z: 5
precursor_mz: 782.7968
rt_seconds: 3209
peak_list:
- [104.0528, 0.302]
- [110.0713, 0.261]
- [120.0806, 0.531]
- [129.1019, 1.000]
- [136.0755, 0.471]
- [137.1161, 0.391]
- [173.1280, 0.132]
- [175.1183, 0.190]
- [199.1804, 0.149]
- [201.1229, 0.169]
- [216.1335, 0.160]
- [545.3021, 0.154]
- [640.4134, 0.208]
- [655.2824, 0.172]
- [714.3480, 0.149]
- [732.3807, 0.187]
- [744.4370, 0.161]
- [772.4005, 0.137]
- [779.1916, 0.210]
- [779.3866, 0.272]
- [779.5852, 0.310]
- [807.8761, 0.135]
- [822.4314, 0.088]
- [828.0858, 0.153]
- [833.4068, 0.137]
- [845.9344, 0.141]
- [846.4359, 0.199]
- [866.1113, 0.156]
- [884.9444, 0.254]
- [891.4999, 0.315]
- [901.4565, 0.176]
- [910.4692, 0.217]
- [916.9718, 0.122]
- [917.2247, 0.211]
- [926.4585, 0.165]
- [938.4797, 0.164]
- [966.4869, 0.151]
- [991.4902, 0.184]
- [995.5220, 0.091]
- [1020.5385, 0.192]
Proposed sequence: MNKGERLNQDQLDAVSKYQEVTNNLEFAKELQR via the M+1 peak (favoured) or MN(deam)KGERLNQDQLDAVSKYQEVTNNLEFAKELQR (outside chance)
Neutral mass: 3908.948 Da (M+1 peak)
Labelled peaks (first sequence): {"immonium M": 104.0528, "immonium F": 120.0806, "immonium Y": 136.0755, "internal VT-CO": 173.1280, "y1": 175.1183, "internal VT": 201.1229, "internal SK": 216.1335, "y4": 545.3021, "b12 2+": 714.3480, "y6": 744.4370, "y13-H2O 2+": 772.4005, "precursor-NH3 5+": 779.1916, "precursor-NH3 5+ 13C": 779.3866, "precursor-NH3 5+ 13C2": 779.5852, "y21 3+": 828.0858, "y14 2+": 845.9344, "y14 2+ 13C": 846.4359, "y7": 891.4999, "y15-NH3 2+": 901.4565, "b8-NH3": 926.4585, "y16 2+": 991.4902, "y8": 1020.5385}

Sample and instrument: Derived from Homo sapiens. Recorded for this sample: material: cell lysate; method: SILAC, Q Exactive; silac pair: MCF-10A vs MCF-7. Digestion protease: trypsin. MS2 fragmentation method: HCD.